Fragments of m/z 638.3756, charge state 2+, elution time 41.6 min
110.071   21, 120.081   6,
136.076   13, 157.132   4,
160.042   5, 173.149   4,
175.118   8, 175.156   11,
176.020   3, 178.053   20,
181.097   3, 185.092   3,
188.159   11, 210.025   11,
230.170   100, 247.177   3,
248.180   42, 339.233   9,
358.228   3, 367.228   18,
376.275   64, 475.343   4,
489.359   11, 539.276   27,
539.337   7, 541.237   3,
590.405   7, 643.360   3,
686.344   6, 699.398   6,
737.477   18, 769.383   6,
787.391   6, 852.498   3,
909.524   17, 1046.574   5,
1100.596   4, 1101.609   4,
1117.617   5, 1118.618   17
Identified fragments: 230.170 -> tag ion, 376.275 -> y1, 539.276 -> b3, 110.071 -> imm H, 737.477 -> y4, 367.228 -> b1, 909.524 -> y6, 489.359 -> y2, 339.233 -> a1, 590.405 -> y3, 787.391 -> b5, 769.383 -> b5-H2O, 120.081 -> imm F, 686.344 -> b4, 852.498 -> y5
Match: [TMT6plex]-HGDFTIK[TMT6plex]
Conf.: very strong
Alternatives: n/a
Mods: a TMT 6/10/11-plex tag on the N-terminus and a TMT 6/10/11-plex tag on K7
Explained intensity: 61%
Bonds covered: 6 of 6
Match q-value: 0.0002
Neutral mass: 1274.737 Da

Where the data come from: The proteins were cleaved with trypsin.